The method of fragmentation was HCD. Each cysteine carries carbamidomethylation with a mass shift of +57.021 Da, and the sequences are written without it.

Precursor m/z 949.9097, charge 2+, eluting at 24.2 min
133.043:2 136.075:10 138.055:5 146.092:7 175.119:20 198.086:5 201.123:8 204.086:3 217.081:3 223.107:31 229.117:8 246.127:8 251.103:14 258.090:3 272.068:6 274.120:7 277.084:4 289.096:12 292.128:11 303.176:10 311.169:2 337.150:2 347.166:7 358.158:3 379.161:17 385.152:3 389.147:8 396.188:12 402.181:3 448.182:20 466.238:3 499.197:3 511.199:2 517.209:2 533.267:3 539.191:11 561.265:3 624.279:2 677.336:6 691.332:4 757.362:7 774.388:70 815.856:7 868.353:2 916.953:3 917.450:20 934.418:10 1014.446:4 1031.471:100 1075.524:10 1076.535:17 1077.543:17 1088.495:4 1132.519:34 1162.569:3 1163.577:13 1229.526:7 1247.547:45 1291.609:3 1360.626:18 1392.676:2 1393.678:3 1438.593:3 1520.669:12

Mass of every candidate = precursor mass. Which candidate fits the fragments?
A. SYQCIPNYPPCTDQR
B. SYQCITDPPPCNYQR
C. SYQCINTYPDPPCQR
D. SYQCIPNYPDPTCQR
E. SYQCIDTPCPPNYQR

(E)

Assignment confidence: very high
Assigned peaks:
175.119	y1
303.176	y2
466.238	y3
677.336	y5
774.388	y6
934.418	y7
1031.471	y8
1132.519	y9
1247.547	y10
624.279	y10(2+)
1360.626	y11
1520.669	y12
251.103	b2
379.161	b3
539.191	b4
868.353	b7
757.362	y6-NH3
1014.446	y8-NH3
1229.526	y10-H2O
815.856	y13-H2O(2+)
223.107	a2
511.199	a4
201.123	internal ID-CO
217.081	internal DT
229.117	internal ID
246.127	internal CI-CO
258.090	internal PC
274.120	internal CI
289.096	internal QC
292.128	internal YQ
389.147	internal CID
402.181	internal QCI
517.209	internal QCID
133.043	immonium C(cam)
136.075	immonium Y